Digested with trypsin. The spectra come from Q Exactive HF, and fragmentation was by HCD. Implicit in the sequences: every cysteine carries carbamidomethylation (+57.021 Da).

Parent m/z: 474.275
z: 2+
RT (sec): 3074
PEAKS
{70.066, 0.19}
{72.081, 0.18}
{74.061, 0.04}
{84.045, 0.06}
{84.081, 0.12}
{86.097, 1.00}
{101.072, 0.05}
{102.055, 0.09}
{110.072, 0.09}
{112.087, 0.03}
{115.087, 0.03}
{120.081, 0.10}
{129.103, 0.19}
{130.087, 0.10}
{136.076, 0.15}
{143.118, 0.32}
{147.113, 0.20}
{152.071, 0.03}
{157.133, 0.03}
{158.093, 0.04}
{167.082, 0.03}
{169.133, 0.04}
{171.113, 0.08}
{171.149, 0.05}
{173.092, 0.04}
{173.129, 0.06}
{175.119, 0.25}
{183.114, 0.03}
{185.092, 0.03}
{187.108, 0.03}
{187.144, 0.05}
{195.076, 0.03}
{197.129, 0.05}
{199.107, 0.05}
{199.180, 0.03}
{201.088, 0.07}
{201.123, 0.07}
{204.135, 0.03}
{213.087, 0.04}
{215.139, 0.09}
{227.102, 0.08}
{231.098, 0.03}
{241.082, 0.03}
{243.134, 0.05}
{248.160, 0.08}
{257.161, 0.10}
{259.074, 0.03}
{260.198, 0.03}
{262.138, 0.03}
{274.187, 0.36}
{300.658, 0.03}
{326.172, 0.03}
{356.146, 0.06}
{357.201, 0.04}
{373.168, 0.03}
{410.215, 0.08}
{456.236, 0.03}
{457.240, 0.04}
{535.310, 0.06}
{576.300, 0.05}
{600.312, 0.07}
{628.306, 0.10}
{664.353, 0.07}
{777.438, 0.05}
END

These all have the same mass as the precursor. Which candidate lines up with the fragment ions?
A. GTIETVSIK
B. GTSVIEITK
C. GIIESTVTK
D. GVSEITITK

Answer: C (GIIESTVTK). b and y ions matched: 2 for A, 2 for B, 6 for C and 3 for D.

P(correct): 0.95
Labelled peaks: 86.097 is immonium L/I, 143.118 is a2, 147.113 is y1, 129.103 is y1-H2O, 72.081 is immonium V, 84.081 is immonium K-NH3, 130.087 is y1-NH3, 102.055 is immonium E, 248.160 is y2, 171.113 is b2, 664.353 is y6, 535.310 is y5, 84.045 is immonium E-H2O, 777.438 is y7, 74.061 is immonium T